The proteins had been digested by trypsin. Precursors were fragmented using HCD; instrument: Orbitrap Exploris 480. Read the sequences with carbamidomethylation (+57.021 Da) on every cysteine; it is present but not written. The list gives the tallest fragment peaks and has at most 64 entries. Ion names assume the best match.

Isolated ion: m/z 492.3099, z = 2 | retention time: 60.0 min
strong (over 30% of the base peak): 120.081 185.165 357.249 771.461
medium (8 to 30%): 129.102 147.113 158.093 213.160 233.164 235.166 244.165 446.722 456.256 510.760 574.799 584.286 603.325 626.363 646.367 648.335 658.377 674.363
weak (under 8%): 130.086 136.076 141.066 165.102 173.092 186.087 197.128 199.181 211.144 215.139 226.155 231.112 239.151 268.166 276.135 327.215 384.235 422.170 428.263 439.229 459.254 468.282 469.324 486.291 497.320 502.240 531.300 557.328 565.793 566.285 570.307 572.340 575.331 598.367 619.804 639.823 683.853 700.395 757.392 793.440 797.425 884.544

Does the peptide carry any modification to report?
Negative.

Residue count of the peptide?
Residues: 9.

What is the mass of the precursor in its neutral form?
982.605 Da, i.e. (m/z − 1.00728) × 2.

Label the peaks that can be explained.
y1 +K at 147.113, y3 +PL at 357.249, y4 +E at 486.291, y5 +A at 557.328, y6 +T at 658.377, y7 +I at 771.461, y8 +I at 884.544, b2 +VI at 213.160, y1-H2O at 129.102, y1-NH3 at 130.086, y4-H2O at 468.282, a2 at 185.165

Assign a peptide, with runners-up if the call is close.
VIITAEPLK
Reliability: very high

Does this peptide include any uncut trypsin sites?
Zero missed sites.

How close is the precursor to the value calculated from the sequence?
Error in ppm: -1.1 (calculated m/z 492.3104).

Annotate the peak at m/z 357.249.
That peak, m/z 357.249, is y3: the last 3 residues (PLK), charge 1+.

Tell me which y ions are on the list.
y1, y3, y4, y5, y6, y7 and y8.